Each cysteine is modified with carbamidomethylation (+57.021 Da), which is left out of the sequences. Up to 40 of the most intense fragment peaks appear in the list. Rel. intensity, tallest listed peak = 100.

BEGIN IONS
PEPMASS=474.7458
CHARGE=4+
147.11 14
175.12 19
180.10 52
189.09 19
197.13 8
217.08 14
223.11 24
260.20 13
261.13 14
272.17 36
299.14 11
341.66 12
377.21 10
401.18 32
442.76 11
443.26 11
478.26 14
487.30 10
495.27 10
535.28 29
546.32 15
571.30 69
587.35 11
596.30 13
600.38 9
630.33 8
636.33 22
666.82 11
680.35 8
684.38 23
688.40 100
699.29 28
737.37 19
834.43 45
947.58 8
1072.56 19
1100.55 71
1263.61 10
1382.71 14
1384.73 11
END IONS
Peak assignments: y1 +K 147.11, y2 +L 260.20, y5 +ASQ 546.32, y12 1382.71, b3 +RDE 401.18, b9 1100.55, b10 +Y 1263.61, b11-18(2+) 666.82, a9 1072.56
Peptide candidates:
1) RDELGFRPEYSASQLK - probable, 90%
PTMs: none
Formula: C83H130N24O27
Matched intensity: 23%
Bond coverage: 7 of 15
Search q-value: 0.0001
From protein: Poly [ADP-ribose] polymerase 1 (Parp1, P11103)
Location: 167-182
Organism: Mus musculus

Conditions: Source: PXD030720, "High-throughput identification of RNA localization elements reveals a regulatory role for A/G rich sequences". The sample originates from Mus musculus. Experimental condition: material: RNA pull-down eluate from differentiated neuronal cell lysate; extract: desthiobiotinylated RNA affinity purification. Peptides were generated by digestion with trypsin. What were the spectra measured on? Q Exactive HF. Processing: isotope clusters collapsed and converted to charge 1; other peaks left as measured.